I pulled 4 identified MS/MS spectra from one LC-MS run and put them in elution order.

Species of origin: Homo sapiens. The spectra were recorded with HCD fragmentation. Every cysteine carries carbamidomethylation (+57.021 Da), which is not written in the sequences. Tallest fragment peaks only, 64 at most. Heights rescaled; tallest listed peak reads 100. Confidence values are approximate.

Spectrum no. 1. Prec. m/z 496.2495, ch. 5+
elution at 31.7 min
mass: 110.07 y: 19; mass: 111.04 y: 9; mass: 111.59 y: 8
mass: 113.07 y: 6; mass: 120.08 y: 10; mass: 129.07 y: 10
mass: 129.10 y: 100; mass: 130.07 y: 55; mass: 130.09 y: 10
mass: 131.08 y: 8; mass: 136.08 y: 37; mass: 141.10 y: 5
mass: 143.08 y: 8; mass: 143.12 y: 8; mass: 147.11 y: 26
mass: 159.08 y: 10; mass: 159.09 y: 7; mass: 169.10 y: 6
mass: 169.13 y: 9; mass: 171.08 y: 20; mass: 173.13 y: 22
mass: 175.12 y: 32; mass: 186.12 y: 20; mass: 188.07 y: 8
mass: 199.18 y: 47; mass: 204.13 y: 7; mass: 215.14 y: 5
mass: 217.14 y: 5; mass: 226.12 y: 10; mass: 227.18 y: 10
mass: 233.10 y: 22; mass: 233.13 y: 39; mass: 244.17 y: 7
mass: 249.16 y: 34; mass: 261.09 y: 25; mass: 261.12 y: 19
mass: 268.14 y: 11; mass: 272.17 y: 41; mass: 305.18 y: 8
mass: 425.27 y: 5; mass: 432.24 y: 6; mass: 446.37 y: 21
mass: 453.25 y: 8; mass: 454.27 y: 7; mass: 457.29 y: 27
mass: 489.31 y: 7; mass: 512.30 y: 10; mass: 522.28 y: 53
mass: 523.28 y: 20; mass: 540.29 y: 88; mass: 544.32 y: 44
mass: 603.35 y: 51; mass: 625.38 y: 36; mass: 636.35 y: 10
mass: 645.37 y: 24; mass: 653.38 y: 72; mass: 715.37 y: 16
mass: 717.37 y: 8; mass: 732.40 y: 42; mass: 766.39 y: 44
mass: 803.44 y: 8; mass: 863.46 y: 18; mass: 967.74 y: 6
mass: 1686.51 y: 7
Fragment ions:
y1: 175.12
y2: 272.17
y4: 457.29
y5: 544.32
y6: 645.37
y7: 732.40
y8: 803.44
b4: 453.25
b5: 540.29
b6: 653.38
y7-NH3: 715.37
b2-NH3: 268.14
b5-H2O: 522.28
b6-NH3: 636.35
a4: 425.27
a5: 512.30
a6: 625.38
immonium W: 159.09
Top hit: QRPASIMESDKGWTSASTSGKPR
Confidence: fairly high, 90%
Could also be: nothing close
Calculated monoisotopic mass: 2476.2129 Da
Matched intensity: 39%
Cleavages seen: 10 of 22
Order not shown by the fragments: Q1-A4, M7-S15, G20-K21

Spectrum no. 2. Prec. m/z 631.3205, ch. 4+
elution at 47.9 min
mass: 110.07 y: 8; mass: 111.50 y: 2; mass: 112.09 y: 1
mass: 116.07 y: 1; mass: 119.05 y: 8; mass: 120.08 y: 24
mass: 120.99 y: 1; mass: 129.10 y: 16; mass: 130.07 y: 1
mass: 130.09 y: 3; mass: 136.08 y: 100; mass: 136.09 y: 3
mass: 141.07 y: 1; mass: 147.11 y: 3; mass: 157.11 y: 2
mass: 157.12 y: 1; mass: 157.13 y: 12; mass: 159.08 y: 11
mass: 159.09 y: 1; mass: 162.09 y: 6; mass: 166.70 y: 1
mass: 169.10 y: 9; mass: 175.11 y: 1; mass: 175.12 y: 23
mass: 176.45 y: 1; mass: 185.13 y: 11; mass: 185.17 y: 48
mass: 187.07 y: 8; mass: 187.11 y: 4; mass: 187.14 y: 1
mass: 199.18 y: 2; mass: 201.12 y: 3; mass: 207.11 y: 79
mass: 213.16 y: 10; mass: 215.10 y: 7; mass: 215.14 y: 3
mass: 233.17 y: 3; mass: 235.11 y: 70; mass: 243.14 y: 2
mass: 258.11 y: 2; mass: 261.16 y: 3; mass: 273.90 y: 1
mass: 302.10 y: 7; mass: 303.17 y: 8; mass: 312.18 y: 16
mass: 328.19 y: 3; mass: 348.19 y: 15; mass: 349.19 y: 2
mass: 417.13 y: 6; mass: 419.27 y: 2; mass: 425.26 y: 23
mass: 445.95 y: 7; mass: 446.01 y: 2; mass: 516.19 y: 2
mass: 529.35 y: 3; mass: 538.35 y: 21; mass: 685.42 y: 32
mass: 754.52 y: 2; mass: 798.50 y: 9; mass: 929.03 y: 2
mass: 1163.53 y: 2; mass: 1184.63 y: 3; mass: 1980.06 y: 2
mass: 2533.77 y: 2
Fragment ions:
y1: 175.12
y2: 312.18
y3: 425.26
y4: 538.35
y5: 685.42
y6: 798.50
b2: 235.11
b3: 348.19
y1-H2O: 157.11
y4-NH3^2+: 261.16
a2: 207.11
internal AL-CO: 157.13
internal DA-CO: 159.08
internal AL: 185.13
internal LV-CO: 185.17
internal DA: 187.07
internal VD-CO: 187.11
internal LV: 213.16
internal VD: 215.10
internal EQ: 258.11
internal DAD: 302.10
internal LVD: 328.19
internal DADD: 417.13
immonium H: 110.07
immonium R-NH3: 112.09
immonium F: 120.08
immonium Y: 136.08
Top hit: YALVDADDVM(+15.99)TKEEQIFLLHR
Confidence: fairly high, 90%
Could also be: nothing close
Calculated monoisotopic mass: 2521.2523 Da
Matched intensity: 83%
Cleavages seen: 8 of 20
Order not shown by the fragments: Y1-A2, V4-Q15

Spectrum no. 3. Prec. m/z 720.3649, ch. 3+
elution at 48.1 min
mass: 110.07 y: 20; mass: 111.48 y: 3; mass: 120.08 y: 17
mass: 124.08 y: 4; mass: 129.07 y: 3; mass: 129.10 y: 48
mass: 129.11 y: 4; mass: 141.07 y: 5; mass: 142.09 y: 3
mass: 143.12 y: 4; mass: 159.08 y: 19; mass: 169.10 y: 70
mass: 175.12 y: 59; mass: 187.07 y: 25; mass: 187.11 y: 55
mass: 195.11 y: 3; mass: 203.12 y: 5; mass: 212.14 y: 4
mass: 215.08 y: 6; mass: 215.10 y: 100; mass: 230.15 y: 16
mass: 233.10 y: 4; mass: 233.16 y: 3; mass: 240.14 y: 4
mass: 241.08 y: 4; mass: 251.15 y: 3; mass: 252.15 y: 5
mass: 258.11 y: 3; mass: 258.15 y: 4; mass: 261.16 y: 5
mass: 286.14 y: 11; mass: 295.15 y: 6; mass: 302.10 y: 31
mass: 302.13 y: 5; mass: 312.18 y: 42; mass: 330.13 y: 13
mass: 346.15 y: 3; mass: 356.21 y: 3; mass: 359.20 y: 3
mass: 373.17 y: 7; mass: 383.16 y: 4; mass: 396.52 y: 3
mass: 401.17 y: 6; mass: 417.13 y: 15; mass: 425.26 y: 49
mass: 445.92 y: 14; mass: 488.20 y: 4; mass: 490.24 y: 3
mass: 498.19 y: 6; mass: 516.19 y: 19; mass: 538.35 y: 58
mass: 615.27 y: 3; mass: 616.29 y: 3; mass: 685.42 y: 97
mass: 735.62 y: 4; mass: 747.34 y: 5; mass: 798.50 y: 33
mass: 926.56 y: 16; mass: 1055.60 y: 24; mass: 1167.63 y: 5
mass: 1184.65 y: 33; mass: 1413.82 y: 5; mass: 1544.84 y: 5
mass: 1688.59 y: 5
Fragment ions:
y1: 175.12
y2: 312.18
y3: 425.26
y4: 538.35
y5: 685.42
y6: 798.50
y7: 926.56
y8: 1055.60
y9: 1184.65
y12: 1544.84
b2: 215.10
b3: 286.14
b4: 401.17
b5: 516.19
b6: 615.27
y2-NH3: 295.15
y9-NH3: 1167.63
b4-H2O: 383.16
b5-H2O: 498.19
a2: 187.11
a3: 258.15
a4: 373.17
a5: 488.20
internal DA-CO: 159.08
internal DA: 187.07
internal TK-H2O: 212.14
internal MT-H2O: 215.08
internal TK: 230.15
internal MT: 233.10
internal IF-CO: 233.16
internal LH: 251.15
internal EQ: 258.11
internal IF: 261.16
internal DAD: 302.10
internal DDV: 330.13
internal DVM: 346.15
internal TKE: 359.20
internal DADD: 417.13
internal MTKE: 490.24
immonium H: 110.07
immonium F: 120.08
Top hit: VDADDVMTKEEQIFLLHR
Confidence: high, 99%
Could also be: nothing close
Calculated monoisotopic mass: 2158.0729 Da
Matched intensity: 80%
Cleavages seen: 14 of 17
Order not shown by the fragments: V1-D2, M7-K9

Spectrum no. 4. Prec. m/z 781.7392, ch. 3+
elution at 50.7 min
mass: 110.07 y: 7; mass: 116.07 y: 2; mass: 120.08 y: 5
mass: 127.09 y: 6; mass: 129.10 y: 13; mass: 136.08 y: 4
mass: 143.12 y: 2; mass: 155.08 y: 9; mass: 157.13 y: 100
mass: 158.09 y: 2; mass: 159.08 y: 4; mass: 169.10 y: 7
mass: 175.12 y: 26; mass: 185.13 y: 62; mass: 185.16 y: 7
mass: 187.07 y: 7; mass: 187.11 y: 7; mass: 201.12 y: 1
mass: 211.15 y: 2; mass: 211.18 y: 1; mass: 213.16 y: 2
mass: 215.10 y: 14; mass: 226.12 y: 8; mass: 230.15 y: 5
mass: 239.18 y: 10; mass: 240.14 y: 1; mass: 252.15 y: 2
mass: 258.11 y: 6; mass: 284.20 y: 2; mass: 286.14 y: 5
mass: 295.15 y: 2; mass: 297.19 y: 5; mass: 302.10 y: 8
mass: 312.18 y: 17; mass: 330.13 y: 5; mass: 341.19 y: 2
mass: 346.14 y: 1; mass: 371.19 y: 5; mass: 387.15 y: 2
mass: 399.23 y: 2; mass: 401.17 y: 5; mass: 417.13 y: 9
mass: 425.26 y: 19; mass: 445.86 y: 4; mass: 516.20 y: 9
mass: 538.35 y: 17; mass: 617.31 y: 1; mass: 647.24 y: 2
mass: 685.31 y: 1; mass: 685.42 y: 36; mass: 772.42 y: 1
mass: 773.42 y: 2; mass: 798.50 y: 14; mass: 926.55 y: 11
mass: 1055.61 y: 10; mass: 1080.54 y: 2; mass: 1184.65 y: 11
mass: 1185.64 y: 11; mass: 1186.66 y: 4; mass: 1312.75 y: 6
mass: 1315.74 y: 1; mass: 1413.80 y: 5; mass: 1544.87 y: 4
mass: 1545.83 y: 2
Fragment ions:
y1: 175.12
y2: 312.18
y3: 425.26
y4: 538.35
y5: 685.42
y6: 798.50
y7: 926.55
y8: 1055.61
y9: 1184.65
y10: 1312.75
y11: 1413.80
b2: 185.13
b3: 284.20
b4: 399.23
y1-NH3: 158.09
y2-NH3: 295.15
a2: 157.13
internal DA-CO: 159.08
internal LV-CO: 185.16
internal DA: 187.07
internal VD-CO: 187.11
internal LV: 213.16
internal VD: 215.10
internal TK: 230.15
internal EQ: 258.11
internal VDA: 286.14
internal DAD: 302.10
internal DDV: 330.13
internal DVM: 346.14
internal EQI: 371.19
internal EEQ: 387.15
internal VDAD: 401.17
internal DADD: 417.13
immonium H: 110.07
immonium F: 120.08
Top hit: ALVDADDVMTKEEQIFLLHR
Confidence: high, 99%
Could also be: nothing close
Calculated monoisotopic mass: 2342.1940 Da
Matched intensity: 79%
Cleavages seen: 14 of 19
Order not shown by the fragments: A1-L2, A5-M9